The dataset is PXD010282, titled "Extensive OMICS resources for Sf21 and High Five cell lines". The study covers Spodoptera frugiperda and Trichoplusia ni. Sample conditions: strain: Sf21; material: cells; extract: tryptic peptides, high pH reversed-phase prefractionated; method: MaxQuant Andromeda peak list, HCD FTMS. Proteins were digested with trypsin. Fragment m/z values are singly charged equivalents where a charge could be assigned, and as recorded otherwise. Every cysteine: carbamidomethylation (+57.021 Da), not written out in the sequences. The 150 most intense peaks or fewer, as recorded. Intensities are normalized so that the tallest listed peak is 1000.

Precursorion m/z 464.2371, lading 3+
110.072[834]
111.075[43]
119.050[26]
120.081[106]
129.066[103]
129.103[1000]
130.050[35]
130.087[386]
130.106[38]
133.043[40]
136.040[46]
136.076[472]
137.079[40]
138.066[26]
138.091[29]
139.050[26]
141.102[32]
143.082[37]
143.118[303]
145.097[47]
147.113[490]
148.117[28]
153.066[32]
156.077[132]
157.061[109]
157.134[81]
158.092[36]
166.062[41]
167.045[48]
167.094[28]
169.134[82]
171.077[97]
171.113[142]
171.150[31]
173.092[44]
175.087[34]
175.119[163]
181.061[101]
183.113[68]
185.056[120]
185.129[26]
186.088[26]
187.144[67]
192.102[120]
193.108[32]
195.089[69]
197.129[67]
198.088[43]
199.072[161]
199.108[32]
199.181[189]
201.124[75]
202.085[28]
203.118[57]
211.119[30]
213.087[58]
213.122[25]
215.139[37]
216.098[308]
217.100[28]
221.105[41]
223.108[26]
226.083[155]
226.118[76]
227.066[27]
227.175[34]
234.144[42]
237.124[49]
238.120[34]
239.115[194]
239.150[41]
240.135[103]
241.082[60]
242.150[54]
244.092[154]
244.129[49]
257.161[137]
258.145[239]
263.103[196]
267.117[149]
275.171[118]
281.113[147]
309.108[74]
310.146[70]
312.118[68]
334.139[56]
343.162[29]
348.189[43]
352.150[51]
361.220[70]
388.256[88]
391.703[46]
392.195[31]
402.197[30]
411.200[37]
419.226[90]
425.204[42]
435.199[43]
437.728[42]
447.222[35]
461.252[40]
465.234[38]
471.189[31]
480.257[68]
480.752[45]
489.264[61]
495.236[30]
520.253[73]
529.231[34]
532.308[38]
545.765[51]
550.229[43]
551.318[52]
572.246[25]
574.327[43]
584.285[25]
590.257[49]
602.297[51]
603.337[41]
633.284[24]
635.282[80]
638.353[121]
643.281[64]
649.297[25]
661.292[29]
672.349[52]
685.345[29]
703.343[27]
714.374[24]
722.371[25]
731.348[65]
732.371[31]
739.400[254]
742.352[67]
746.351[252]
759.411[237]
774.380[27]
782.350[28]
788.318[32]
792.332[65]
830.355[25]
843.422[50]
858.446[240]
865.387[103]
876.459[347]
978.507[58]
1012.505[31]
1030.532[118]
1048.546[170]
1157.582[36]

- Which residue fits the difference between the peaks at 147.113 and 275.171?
  Spacing 128.058 -> glutamine (Q), residue mass 128.059.

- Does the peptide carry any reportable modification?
  None.

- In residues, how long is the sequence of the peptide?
  Length: 12 residues.

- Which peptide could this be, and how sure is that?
  NEVATHTSYLQK - 0.99

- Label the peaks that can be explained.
  110.072 is imm H, 111.075 is imm H iso1, 129.103 is y1-H2O, 130.087 is y1-NH3, 130.106 is y1-H2O iso1, 136.076 is imm Y, 137.079 is imm Y iso1, 138.091 is y2(2+), 147.113 is y1, 148.117 is y1 iso1, 216.098 is a2, 217.100 is a2 iso1, 226.083 is b2-H2O, 227.066 is b2-NH3, 244.092 is b2, 257.161 is y2-H2O, 258.145 is y2-NH3, 275.171 is y2, 334.139 is internal-TSY-H2O, 343.162 is b3, 352.150 is internal-TSY, 388.256 is y3, 411.200 is internal-ATHT, 465.234 is internal-TSYL, 480.257 is y8-H2O(2+), 551.318 is y4, 635.282 is b6-NH3, 638.353 is y5, 722.371 is y6-NH3, 739.400 is y6, 858.446 is y7-H2O, 876.459 is y7, 1030.532 is y9-H2O, 1048.546 is y9

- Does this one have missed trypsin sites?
  No missed cleavages.